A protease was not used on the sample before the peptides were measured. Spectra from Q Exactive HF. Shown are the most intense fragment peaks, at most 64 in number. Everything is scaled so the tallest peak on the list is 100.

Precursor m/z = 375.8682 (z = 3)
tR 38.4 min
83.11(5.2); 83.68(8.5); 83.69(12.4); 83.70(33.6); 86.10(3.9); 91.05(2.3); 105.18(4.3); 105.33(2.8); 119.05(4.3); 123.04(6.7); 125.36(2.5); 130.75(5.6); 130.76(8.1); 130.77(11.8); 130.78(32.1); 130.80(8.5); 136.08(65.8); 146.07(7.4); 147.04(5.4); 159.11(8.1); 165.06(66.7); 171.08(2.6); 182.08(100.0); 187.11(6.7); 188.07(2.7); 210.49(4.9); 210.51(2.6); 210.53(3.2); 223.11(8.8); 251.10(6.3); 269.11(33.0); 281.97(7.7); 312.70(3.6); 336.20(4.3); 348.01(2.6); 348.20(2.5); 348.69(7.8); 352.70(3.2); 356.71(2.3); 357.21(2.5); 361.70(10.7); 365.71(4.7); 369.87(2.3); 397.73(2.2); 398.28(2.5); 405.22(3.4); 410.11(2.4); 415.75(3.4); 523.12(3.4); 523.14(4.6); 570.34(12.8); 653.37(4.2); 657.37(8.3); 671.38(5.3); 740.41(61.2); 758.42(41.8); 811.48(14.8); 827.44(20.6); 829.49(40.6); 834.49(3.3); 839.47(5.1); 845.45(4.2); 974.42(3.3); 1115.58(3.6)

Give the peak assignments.
86.10 is L/I immonium, 136.08 is Y immonium, 159.11 is int. SV-CO, 182.08 is y1, 187.11 is int. SV, 251.10 is y2-H2O, 269.11 is y2, 336.20 is b6 2+, 369.87 is p-H2O 3+, 398.28 is b3, 570.34 is b5, 653.37 is b6-H2O, 671.38 is b6, 740.41 is b7-H2O, 758.42 is b7, 839.47 is b8-H2O

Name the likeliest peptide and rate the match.
#1 RKIGDTSVSY 99%

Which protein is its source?
Lamin-B1 (LMNB1, P20700), residues 473 to 482.

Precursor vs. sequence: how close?
The calculated m/z is 375.8681, so the error is +0.2 ppm.

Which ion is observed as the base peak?
The ion observed at m/z 182.08 is y1. It represents the last residue (Y), charge 1+.